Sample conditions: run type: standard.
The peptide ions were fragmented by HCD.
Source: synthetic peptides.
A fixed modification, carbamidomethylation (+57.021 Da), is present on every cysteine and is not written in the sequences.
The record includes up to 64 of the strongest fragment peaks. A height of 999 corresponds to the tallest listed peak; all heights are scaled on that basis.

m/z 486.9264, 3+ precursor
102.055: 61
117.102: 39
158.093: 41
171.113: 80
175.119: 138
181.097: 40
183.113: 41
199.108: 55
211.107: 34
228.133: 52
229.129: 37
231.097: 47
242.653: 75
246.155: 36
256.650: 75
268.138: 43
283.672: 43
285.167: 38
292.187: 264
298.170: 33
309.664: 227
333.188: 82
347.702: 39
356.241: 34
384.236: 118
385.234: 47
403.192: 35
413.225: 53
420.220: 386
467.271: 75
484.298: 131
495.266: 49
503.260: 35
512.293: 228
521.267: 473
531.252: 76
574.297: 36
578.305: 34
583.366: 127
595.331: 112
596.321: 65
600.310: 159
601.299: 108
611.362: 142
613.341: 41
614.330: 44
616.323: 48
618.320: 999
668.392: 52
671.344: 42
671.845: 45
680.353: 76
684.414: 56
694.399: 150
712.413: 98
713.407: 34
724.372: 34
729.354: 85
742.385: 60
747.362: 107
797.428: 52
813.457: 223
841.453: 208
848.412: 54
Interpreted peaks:
175.119 y1 +R
246.155 y2 +A
333.188 y3 +S
420.220 y4 +S
521.267 y5 +T
618.320 y6 +P
309.664 y6(2+)
747.362 y7 +E
848.412 y8 +T
616.323 y11(2+) +RQV
680.353 y12(2+) +Q
228.133 b2 +VQ
384.236 b3 +R
512.293 b4 +Q
256.650 b4(2+)
611.362 b5 +V
712.413 b6 +T
841.453 b7 +E
158.093 y1-17
229.129 y2-17
403.192 y4-17
503.260 y5-18
600.310 y6-18
601.299 y6-17
729.354 y7-18
671.344 y12-18(2+)
671.845 y12-17(2+)
211.107 b2-17
495.266 b4-17
694.399 b6-18
347.702 b6-18(2+)
356.241 a3
484.298 a4
583.366 a5
684.414 a6
813.457 a7
171.113 int(PT-28)
181.097 int(PT-18)
199.108 int(PT)
231.097 int(TE)
285.167 int(QR)
413.225 int(QRQ)
102.055 immonium E
Sequence: VQRQVTEPTSSAR, probability 0.99
Formula: C59H103N21O22; Precursor mass error: -0.9 ppm; Share of listed intensity explained: 80%; Bonds covered: 12 of 12; Observed mass: 1457.757 Da